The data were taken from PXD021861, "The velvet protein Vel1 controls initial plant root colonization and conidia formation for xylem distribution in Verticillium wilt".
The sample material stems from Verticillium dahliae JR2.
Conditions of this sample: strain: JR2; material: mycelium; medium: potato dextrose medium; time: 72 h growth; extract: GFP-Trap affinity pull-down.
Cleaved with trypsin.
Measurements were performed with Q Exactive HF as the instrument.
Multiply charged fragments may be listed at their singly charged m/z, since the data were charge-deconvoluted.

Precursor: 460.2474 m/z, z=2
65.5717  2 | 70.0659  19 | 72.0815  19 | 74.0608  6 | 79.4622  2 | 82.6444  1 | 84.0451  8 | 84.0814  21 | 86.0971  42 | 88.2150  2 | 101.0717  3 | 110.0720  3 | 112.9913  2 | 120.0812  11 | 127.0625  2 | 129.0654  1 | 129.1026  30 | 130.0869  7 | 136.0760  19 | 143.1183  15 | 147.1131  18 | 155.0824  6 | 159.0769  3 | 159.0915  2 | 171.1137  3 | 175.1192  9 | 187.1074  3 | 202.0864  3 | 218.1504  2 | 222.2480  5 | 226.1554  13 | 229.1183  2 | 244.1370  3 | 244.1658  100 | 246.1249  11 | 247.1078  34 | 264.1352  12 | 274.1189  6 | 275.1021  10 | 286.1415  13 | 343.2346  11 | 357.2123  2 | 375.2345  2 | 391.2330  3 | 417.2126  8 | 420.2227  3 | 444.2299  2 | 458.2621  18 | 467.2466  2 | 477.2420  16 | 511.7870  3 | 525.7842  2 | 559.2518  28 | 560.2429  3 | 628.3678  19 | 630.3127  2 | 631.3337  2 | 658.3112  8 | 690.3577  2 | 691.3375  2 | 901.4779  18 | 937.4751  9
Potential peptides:
- QYGIDVPK	near certain, 99%
Chemical formula: C42H66N10O13; Monoisotopic mass: 918.4811 Da; Intensity explained: 69%; Backbone bonds with an ion: 5 of 7; Neutral mass: 918.480 Da
Marked peaks: 70.0659: immonium P, 72.0815: immonium V, 84.0451: immonium Q-NH3, 84.0814: immonium K-NH3, 86.0971: immonium L/I, 101.0717: a1+, 129.1026: y1-H2O+, 130.0869: y1-NH3+, 136.0760: immonium Y, 143.1183: internal GI-CO, 147.1131: y1+, 171.1137: internal GI, 226.1554: y2-H2O+, 229.1183: internal ID, 244.1658: y2+, 264.1352: a2+, 274.1189: b2-H2O+, 275.1021: b2-NH3+, 286.1415: internal GID, 343.2346: y3+, 444.2299: b4-H2O+, 458.2621: y4+, 559.2518: b5-H2O+, 628.3678: y6+